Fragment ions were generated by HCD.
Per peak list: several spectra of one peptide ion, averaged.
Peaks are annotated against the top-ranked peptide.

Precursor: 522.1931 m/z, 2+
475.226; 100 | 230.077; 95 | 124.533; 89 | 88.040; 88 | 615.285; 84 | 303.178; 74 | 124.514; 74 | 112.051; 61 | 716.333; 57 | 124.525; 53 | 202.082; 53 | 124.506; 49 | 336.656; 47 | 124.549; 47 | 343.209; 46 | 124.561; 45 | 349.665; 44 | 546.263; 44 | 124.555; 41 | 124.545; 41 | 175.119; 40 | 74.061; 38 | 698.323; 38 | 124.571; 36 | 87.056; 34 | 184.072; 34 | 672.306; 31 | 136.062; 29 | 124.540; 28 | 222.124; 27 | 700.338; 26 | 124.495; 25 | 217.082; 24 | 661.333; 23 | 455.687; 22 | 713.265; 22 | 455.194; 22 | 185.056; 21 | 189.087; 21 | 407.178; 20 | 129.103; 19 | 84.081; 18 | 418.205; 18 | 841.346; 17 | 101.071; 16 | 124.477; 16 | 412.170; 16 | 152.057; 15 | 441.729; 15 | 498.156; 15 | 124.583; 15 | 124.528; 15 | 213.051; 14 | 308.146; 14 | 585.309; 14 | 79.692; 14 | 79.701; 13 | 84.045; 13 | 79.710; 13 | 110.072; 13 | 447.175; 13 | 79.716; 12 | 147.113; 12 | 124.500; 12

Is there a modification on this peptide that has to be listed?
Yes. Reportable: phosphorylation on S4.

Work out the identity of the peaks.
imm(T) (74.061) | a1 (87.056) | imm(D) (88.040) | y1 (175.119) | a2 (202.082) | b2-NH3 (213.051) | b2 (230.077) | y3 (303.178) | y7-H3PO4^2 (308.146) | y4 (418.205) | y5 (475.226) | y6 (546.263) | y7-H3PO4 (615.285) | y7 (713.265) | y8-H3PO4 (716.333)

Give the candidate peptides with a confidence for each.
1) NDTS[Phospho]AGDGAR (confidence 99%)

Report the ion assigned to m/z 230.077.
m/z 230.077 is due to b2, that is, the first 2 residues (ND), charge 1+.